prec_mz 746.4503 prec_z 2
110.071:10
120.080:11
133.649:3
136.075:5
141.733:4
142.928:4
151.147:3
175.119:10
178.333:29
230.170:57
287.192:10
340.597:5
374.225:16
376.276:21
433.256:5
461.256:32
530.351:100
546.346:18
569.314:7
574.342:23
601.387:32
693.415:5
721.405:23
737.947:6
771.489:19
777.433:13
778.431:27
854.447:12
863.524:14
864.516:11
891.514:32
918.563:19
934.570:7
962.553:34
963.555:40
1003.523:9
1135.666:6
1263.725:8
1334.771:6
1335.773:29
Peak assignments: [(376.276, "y1 +K(+229.16)"), (530.351, "y3 +PG"), (601.387, "y4 +A"), (771.489, "y6 +GL"), (918.563, "y7 +F"), (287.192, "b1 +(+229.16)-G"), (374.225, "b2 +S"), (461.256, "b3 +S"), (574.342, "b4 +I"), (721.405, "b5 +F"), (778.431, "b6 +G"), (891.514, "b7 +L"), (962.553, "b8 +A"), (546.346, "a4"), (693.415, "a5"), (863.524, "a7"), (120.080, "Imm-F"), (230.170, "tag ion"), (963.555, "b8 M+1")]
Call: (+229.16)-GSSIFGLAPGK(+229.16)
Reliability: 99%
Mods: a TMT 6/10/11-plex tag on the N-terminus and a TMT 6/10/11-plex tag on K11 | Molecular formula: C63[13C]8H116N14[15N]2O18 | Calculated monoisotopic mass: 1490.8863 Da | Mass error: -0.1 ppm | Measured neutral mass: 1490.886 Da

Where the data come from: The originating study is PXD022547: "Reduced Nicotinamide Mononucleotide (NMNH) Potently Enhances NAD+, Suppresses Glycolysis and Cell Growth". This one is from Homo sapiens. Sample details: material: cultured cells. The protease here was trypsin. Instrument = Orbitrap Fusion Lumos; fragmentation = HCD.